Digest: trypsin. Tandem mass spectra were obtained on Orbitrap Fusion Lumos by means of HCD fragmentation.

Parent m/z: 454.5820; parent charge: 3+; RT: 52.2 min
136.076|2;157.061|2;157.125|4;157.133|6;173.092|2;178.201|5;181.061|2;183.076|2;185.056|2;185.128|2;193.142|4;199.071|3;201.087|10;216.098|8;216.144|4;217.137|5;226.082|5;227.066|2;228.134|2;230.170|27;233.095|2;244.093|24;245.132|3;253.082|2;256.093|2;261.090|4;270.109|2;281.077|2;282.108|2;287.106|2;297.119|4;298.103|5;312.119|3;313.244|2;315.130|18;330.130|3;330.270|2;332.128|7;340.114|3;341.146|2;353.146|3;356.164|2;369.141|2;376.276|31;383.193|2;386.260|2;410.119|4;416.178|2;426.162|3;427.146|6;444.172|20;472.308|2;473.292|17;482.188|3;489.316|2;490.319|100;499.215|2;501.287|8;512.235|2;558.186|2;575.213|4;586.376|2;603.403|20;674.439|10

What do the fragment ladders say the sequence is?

The neutral mass is 1360.724 Da for the 3+ precursor at m/z 454.5820.

Series: y; read from: C-terminus; start: water plus a proton (19.018):
y1 376.276: +357.258 = K(+229.16)
y2 490.319: +114.043 = N
y3 603.403: +113.084 = L/I
y4 674.439: +71.036 = A
What remains between the final y ion and the whole peptide (MH+)? 687.29 = unidentified residues

Beginning at a proton (1.007), read the b ions from the N-terminus:
b2 244.093: +243.086 = a gap, perhaps D + Q, or E + N, or G + W
b3 315.130: +71.037 = A
b4 444.172: +129.042 = E
b5 575.213: +131.041 = M

b 575.213 plus y 674.439 differs from the neutral mass plus two protons by 113.09 = L/I

That gives [gap 243.086]AEMLALNK(+229.16); these steps do not settle the rest. Any L could be I.

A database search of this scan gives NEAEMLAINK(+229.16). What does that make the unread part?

The gap of 243.086 is NE, calculated 243.086.
The whole peptide comes to 1360.722 Da, against 1360.724 measured.

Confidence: 99%
Ions assigned: {"y2+": 490.319, "y1+": 376.276, "whole tag": 230.170, "b2+": 244.093, "y3+": 603.403, "b4+": 444.172, "b3+": 315.130, "y2-NH3+": 473.292, "internal-EA": 201.087, "y4+": 674.439, "a2+": 216.098, "internal-AEM": 332.128, "internal-LA-CO": 157.133, "b4-NH3+": 427.146, "b3-NH3+": 298.103, "b2-H2O+": 226.082, "internal-ML-CO": 217.137, "b5+": 575.213, "internal-EM": 261.090, "b3-H2O+": 297.119, "internal-EAE-H2O": 312.119, "internal-ML": 245.132, "b4-H2O+": 426.162, "internal-EAE": 330.130, "internal-EA-CO": 173.092, "y2-H2O+": 472.308, "b5-NH3+": 558.186, "internal-EA-H2O": 183.076, "a4+": 416.178, "internal-LA": 185.128, "y3-NH3+": 586.376, "internal-IN": 228.134, "b2-NH3+": 227.066, "internal-EM-CO": 233.095}